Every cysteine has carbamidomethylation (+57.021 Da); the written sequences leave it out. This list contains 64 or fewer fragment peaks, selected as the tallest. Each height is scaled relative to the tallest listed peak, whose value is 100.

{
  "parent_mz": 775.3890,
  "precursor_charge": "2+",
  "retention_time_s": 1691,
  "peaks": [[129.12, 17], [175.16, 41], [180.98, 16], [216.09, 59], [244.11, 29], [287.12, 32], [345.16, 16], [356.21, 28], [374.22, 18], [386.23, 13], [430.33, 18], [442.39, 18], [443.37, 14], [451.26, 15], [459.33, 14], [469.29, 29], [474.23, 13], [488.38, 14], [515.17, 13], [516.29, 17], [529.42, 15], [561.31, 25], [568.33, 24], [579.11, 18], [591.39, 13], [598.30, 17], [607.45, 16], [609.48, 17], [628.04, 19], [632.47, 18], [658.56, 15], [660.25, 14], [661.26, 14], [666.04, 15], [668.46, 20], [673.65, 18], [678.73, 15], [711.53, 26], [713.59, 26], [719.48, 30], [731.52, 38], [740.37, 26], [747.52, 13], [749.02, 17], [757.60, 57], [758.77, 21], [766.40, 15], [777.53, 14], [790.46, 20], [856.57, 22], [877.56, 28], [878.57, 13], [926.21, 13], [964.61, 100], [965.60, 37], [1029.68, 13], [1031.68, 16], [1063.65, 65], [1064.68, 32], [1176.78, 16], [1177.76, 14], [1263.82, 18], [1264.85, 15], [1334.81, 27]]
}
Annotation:
* 964.61 = y(10)
* 1063.65 = y(11)
* 216.09 = b(2)
* 965.60 = y(10) isotope
* 1064.68 = y(11) isotope
* 287.12 = b(3)
* 719.48 = y(7)
* 469.29 = b(5)-H2O
* 244.11 = y(2)
* 877.56 = y(9)
* 356.21 = b(4)-H2O
* 1334.81 = y(14)
* 561.31 = y(5)
* 568.33 = b(6)-H2O
* 790.46 = y(8)
* 632.47 = y(6)
* 374.22 = b(4)
* 1263.82 = y(13)
* 673.65 = b(7)
* 129.12 = y(1)-H2O
* 1176.78 = y(12)
* 345.16 = y(3)
* 766.40 = prec-H2O 2+
* 1264.85 = y(13) isotope
* 459.33 = a(5)
* 1177.76 = y(12) isotope
* 878.57 = y(9) isotope
* 474.23 = y(4)
Possible identities:
1. SQASLVSSASASETPK, 0.99
Modified residues: none
Elemental formula: C63H108N18O27
Monoisotopic mass: 1548.7631 Da
Bond coverage: 13 of 15
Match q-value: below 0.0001
Source protein: Uncharacterized protein (TGME49_227000, S8F125)
Protein's organism: Toxoplasma gondii
Measured neutral mass: 1548.763 Da

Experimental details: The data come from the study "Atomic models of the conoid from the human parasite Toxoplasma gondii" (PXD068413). This sample is of Toxoplasma gondii origin. Enzyme: trypsin. Source instrument: Orbitrap Eclipse. MS2 resolution: low (0.5 m/z tolerance).